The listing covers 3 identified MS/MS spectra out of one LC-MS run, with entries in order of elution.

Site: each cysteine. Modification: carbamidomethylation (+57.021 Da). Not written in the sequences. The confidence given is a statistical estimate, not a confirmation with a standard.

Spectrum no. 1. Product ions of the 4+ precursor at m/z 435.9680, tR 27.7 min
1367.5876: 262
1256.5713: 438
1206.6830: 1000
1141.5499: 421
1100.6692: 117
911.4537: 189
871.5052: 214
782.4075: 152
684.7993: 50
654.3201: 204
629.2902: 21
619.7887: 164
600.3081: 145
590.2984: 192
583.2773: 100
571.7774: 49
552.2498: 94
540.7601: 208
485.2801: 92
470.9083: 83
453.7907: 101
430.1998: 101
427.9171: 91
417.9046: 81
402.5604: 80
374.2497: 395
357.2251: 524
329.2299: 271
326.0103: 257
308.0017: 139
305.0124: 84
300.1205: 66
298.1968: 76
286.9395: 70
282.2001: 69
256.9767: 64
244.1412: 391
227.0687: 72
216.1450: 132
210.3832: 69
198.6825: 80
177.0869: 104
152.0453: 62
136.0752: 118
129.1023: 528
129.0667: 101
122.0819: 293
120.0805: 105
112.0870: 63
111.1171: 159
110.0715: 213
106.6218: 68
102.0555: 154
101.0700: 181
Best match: RSLQDTEEKSRSFSA - 99%
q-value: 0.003; Residues whose order the peaks leave open: R1-S2, T6-E7, S10-F13, S14-A15
Peaks accounted for: 177.0869 is y2, 654.3201 is y6, 782.4075 is y7, 911.4537 is y8, 1141.5499 is y10, 1256.5713 is y11, 244.1412 is b2, 357.2251 is b3, 485.2801 is b4, 600.3081 is b5, 619.7887 is y11-H2O^2+, 1367.5876 is y12-NH3, 583.2773 is b5-NH3, 216.1450 is a2, 329.2299 is a3, 101.0700 is immonium Q, 102.0555 is immonium E, 112.0870 is immonium R-NH3, 120.0805 is immonium F

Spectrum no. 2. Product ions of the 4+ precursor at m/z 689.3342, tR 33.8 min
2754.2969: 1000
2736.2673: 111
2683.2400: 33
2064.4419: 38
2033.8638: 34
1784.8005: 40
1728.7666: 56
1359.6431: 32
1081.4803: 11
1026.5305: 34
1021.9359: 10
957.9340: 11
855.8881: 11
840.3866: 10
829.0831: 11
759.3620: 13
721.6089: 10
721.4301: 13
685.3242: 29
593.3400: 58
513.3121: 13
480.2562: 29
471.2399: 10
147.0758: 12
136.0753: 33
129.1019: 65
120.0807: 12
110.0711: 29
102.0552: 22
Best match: KRLEGQEEEEDNRDSSMKLSFRA - 90%
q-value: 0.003; Residues whose order the peaks leave open: K1-Q6, E9-D11, N12-D14, S15-M17, S20-A23
Peaks accounted for: 480.2562 is y4, 593.3400 is y5, 721.4301 is y6, 1026.5305 is y9, 471.2399 is y12^3+, 1784.8005 is y15, 1021.9359 is y17^2+, 1728.7666 is b14, 2033.8638 is b17, 1081.4803 is b18^2+, 855.8881 is b14-H2O^2+, 2754.2969 is precursor, 102.0552 is immonium E, 120.0807 is immonium F

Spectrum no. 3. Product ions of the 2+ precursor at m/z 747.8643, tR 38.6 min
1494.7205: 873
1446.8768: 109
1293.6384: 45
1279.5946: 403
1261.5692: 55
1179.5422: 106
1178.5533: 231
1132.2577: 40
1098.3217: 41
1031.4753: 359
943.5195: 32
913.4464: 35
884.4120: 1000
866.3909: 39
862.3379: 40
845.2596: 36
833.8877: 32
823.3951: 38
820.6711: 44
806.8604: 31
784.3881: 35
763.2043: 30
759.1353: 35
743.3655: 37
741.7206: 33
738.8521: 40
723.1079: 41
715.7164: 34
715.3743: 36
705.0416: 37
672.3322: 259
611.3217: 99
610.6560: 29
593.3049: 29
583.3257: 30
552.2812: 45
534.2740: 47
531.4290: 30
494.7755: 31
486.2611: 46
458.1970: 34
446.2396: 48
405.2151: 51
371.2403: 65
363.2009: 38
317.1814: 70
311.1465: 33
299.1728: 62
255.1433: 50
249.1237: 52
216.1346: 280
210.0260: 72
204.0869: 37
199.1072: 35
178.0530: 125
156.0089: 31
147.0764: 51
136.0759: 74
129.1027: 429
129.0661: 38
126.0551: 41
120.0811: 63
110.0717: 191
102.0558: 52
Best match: SKTFFPDGEDRPV - 99%
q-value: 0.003; Residues whose order the peaks leave open: S1-K2, P6-D7, G8-E9, R11-V13
Peaks accounted for: 371.2403 is y3, 486.2611 is y4, 672.3322 is y6, 884.4120 is y8, 1031.4753 is y9, 1178.5533 is y10, 1279.5946 is y11, 216.1346 is b2, 317.1814 is b3, 611.3217 is b5, 823.3951 is b7, 866.3909 is y8-H2O, 1261.5692 is y11-H2O, 199.1072 is b2-NH3, 299.1728 is b3-H2O, 446.2396 is b4-H2O, 593.3049 is b5-H2O, 583.3257 is a5, 738.8521 is precursor-H2O^2+, 1494.7205 is precursor, 249.1237 is internal-TF, 458.1970 is internal-GEDR, 102.0558 is immonium E, 120.0811 is immonium F

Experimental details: Organism: Homo sapiens. Sample conditions: strain: hGLU-Venus ileal organoid line; material: FACS-sorted cells from ileal organoids; genotype: Venus knock-in at proglucagon locus; extract: peptide extract (acetonitrile precipitation, SPE, reduced and alkylated). The peptides were not produced by a protease digestion step. Measured on Q Exactive.